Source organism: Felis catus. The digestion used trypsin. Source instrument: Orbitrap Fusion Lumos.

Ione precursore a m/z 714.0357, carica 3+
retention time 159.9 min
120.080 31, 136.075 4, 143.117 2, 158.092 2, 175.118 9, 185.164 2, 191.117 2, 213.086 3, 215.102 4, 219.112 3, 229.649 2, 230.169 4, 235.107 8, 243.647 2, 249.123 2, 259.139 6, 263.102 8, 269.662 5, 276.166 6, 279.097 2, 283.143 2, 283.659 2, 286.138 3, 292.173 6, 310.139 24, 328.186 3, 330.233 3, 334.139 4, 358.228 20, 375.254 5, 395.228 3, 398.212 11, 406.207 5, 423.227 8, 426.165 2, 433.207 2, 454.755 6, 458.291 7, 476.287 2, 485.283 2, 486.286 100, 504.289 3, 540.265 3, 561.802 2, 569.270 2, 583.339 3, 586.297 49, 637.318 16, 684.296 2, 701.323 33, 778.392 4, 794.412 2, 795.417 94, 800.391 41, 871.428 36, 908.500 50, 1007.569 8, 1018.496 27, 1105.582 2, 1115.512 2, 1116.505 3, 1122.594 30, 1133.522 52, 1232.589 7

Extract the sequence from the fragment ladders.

In neutral form, the 3+ precursor at m/z 714.0357 has a mass of 2139.085 Da.

y series, read from the C-terminus, starting from water plus a proton (19.018):
y1 175.118: +156.100 = R
y2 276.166: +101.048 = T
y4 586.297: +310.131 = a gap that may be F + Y (this step gives no order)
y5 701.323: +115.026 = D
y6 800.391: +99.068 = V
y7 871.428: +71.037 = A
y8 1018.496: +147.068 = F
y9 1133.522: +115.026 = D
y10 1232.589: +99.067 = V
Step from the final y ion to the whole peptide (MH+): 907.50 = residues left unassigned

b ions read from the N-terminal end; the starting point is a proton (1.007):
b1 358.228: +357.221 = Q with the terminal +229.16
b2 486.286: +128.058 = Q
b3 583.339: +97.053 = P
b5 795.417: +212.078 = a gap that may be D + P (this step gives no order)
b6 908.500: +113.083 = L/I
b7 1007.569: +99.069 = V
b8 1122.594: +115.025 = D

From these steps alone: [TMT6plex]-QQP[gap 212.078]LVDFAVD[gap 310.131]TR. Each L may be isoleucine.

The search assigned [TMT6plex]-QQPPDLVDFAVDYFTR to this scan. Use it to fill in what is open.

PD accounts for the 212.078 gap (calc. 212.080).
YF accounts for the 310.131 gap (calc. 310.132).
Its calculated mass is 2139.084 Da, and the precursor gives 2139.085.

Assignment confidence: near certain
Fragment ions:
b2 486.29
b5 795.42
y9 1133.52
b6 908.50
y4 586.30
y6 800.39
y7 871.43
y5 701.32
imm(F) 120.08
b8 1122.59
y8 1018.50
int(PPD) 310.14
b1 358.23
int(PPDLVD) 637.32
y1 175.12
b7 1007.57
int(DF-28) 235.11
int(DF) 263.10
a2 458.29
y10 1232.59
y2-17 259.14
y2 276.17
y3-17 406.21
int(DFA) 334.14
imm(Y) 136.08
b5-17 778.39
tag ion 230.17
int(VD) 215.10
a1 330.23
int(DLV) 328.19
int(FA) 219.11
b3 583.34
int(PD) 213.09
int(PDLVD) 540.27
int(AVD) 286.14
y9-17 1116.51
y9-18 1115.51
int(FT) 249.12
int(FA-28) 191.12
y5-17 684.30
int(VDFA) 433.21
int(DY) 279.10
y4-17 569.27
y1-17 158.09
int(DYF) 426.17